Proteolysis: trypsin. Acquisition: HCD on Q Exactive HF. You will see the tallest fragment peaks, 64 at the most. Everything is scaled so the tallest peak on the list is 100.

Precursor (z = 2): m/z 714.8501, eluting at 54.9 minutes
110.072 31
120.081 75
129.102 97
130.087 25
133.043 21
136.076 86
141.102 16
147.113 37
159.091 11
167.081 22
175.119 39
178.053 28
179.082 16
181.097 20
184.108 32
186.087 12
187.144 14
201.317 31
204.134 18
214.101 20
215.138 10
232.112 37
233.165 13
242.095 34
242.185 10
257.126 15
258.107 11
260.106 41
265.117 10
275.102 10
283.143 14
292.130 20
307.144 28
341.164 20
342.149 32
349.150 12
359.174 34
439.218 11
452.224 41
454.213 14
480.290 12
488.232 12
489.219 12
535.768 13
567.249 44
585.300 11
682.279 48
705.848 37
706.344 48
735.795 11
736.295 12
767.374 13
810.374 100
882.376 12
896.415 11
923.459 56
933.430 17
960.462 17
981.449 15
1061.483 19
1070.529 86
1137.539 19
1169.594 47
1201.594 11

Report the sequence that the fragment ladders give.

Precursor m/z 714.8501, charge 2+, neutral mass 1427.686 Da.

Reading the y ions from the C-terminus, with water plus a proton (19.018) as the start:
y1 175.119: +156.101 = R
y3 452.224: +277.105 = a gap, perhaps N + Y
y4 567.249: +115.025 = D
y5 682.279: +115.030 = D
y6 810.374: +128.095 = K
y7 923.459: +113.085 = L/I
y8 1070.529: +147.070 = F
y9 1169.594: +99.065 = V
Intact peptide (MH+) less the final y ion: 259.10 = a gap, perhaps C(+57.02) + V, or M + Q

Series: b; read from: N-terminus; start: a proton (1.007):
b2 260.106: +259.099 = a gap, perhaps C(+57.02) + V, or M + Q
b3 359.174: +99.068 = V

Putting the steps together: [gap 259.099]VFLKDD[gap 277.105]R. This is not a full sequence. I and L are not distinguished.

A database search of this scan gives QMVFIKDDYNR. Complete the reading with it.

259.099 Da is QM, whose residues add up to 259.099.
277.105 Da is YN, whose residues add up to 277.106.
Its calculated mass is 1427.687 Da, and the precursor gives 1427.686.

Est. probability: 99%
Peak identities:
m/z 120.081: imm. F
m/z 136.076: imm. Y
m/z 175.119: y(1)
m/z 232.112: a(2)
m/z 242.095: b(2)-18
m/z 242.185: internal-IK
m/z 260.106: b(2)
m/z 341.164: b(3)-18
m/z 342.149: b(3)-17
m/z 359.174: b(3)
m/z 452.224: y(3)
m/z 488.232: b(4)-18
m/z 489.219: b(4)-17
m/z 535.768: y(8)(2+)
m/z 567.249: y(4)
m/z 585.300: y(9)(2+)
m/z 682.279: y(5)
m/z 705.848: precursor-18(2+)
m/z 706.344: precursor-17(2+)
m/z 810.374: y(6)
m/z 923.459: y(7)
m/z 1070.529: y(8)
m/z 1169.594: y(9)